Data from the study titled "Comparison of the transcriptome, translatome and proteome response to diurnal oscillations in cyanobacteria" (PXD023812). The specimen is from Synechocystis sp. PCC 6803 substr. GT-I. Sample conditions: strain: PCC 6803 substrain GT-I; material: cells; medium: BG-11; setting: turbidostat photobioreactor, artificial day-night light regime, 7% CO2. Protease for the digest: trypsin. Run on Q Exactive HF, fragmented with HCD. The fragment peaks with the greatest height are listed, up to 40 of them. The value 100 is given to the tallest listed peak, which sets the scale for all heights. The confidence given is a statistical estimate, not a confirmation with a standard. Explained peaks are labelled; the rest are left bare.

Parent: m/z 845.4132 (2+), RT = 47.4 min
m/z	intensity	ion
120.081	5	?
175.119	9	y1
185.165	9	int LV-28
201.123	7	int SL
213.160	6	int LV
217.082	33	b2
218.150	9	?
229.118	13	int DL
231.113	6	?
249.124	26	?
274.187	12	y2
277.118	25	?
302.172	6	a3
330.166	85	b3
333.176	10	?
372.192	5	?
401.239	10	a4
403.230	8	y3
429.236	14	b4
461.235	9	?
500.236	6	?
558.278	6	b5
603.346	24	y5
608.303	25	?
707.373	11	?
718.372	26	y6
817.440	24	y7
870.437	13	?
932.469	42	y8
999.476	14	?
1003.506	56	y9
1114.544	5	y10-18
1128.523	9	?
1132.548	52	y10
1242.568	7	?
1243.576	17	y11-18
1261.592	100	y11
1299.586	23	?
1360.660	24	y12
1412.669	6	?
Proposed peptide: TDLVEEADVDSLEVR
Certainty: 99%
PTMs: none
Molecular formula: C70H116N18O30
Bond coverage: 12 of 14
Organism: Synechocystis sp.
Order not shown by the fragments: T1-D2, S11-L12
Probable co-eluting peptide: EFLGNEEYVFQDAK, charge 2, m/z 844.89; its peaks: y2 = 218.150; b2 = 277.118; y3 = 333.176; y4 = 461.235; y5 = 608.303; y6 = 707.373; y7 = 870.437; y8 = 999.476; y9 = 1128.523; y10 = 1242.568; y11 = 1299.586; y12 = 1412.669